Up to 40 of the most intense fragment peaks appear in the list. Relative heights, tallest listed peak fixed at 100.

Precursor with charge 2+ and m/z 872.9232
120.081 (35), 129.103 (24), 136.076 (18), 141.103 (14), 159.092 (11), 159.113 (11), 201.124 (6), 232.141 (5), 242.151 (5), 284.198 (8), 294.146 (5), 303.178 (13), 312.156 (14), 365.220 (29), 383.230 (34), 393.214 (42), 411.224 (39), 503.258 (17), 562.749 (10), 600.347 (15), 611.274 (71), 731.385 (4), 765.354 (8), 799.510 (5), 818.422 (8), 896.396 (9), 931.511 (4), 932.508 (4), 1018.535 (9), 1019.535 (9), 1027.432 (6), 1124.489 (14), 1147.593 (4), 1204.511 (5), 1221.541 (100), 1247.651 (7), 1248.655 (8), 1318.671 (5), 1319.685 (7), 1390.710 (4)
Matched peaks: {"y10": 1221.54, "y10^2": 611.27, "b4-H2O": 393.21, "b4": 411.22, "Imm-F": 120.08, "a4": 383.23, "y4": 503.26, "y9": 1124.49, "b3": 312.16, "y2": 303.18, "y9^2": 562.75, "y7": 896.40, "y6": 765.35, "int. LS": 201.12, "y8": 1027.43, "b3-H2O": 294.15, "y10-NH3": 1204.51}
Leading candidate: (-17.03)-QLSVIPPMMFDAEQR [near certain, 99%]
Modified residues: cyclisation to pyroglutamate on the N-terminus
Molecular formula: C77H121N19O23S2
Share of listed intensity explained: 66%
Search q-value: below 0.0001
Protein: Nuclear receptor corepressor 1 (Ncor1, Q60974)
Position in protein: 399-413
Taxon: Mus musculus
Precursor neutral mass: 1743.832 Da
Order not shown by the fragments: Q1-S3, F10-D11, A12-E13, Q14-R15

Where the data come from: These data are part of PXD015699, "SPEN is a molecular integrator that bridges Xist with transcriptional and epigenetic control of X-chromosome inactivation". The specimen is from Mus musculus. The protease used was trypsin. Acquisition: HCD on Q Exactive HF-X.